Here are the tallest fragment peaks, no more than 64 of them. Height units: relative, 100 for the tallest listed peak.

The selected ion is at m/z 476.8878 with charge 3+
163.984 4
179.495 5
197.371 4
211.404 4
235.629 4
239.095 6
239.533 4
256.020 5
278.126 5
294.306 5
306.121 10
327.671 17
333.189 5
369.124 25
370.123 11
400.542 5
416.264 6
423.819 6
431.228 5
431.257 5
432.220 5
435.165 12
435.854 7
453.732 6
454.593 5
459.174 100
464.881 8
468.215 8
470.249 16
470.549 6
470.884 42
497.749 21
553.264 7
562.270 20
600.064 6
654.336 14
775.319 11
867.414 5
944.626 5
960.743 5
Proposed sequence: AN(-nh3)HEGPWPSHGTR (0.40) / none of these (0.60)
Measured neutral mass: 1427.642 Da
Fragment assignments:
- y4++, 235.629
- a3, 278.126
- b3, 306.121
- y6++, 327.671
- y3, 333.189
- b4, 435.165
- y4, 470.249
- p-H2O+++, 470.884
- y9++, 497.749
- y10-H2O++, 553.264
- y10++, 562.270
- y6, 654.336
- b7, 775.319

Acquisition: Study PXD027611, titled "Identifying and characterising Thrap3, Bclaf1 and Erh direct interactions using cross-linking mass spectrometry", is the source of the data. The sample derives from Mus musculus. Experimental condition: strain: mouse embryonic stem cells; material: nuclear extract; treatment: DSSO cross-linking; extract: anti-ARID1A immunoprecipitation, high-pH reversed-phase fractionated. Proteins were cut into peptides with trypsin. Tandem mass spectra were obtained on Orbitrap Fusion Lumos by means of CID fragmentation.